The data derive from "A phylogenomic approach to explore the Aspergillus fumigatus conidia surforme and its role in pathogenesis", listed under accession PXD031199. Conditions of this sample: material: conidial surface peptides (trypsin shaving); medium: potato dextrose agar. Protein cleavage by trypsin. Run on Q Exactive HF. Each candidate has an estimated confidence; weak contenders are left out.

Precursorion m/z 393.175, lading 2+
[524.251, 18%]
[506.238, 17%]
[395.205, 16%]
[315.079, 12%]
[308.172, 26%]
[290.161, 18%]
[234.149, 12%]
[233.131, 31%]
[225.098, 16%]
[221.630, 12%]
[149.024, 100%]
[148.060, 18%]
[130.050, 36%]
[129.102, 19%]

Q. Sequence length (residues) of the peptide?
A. Length: 7 residues.

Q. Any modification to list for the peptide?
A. No, there is none to report.

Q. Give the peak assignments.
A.
130.050: y1-H2O
148.060: y1
225.098: internal-HS
290.161: b3-H2O
308.172: b3
395.205: b4
506.238: b5-H2O
524.251: b5

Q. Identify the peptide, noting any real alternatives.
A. GLHSENE (confidence 98%)

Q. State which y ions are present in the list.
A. y1.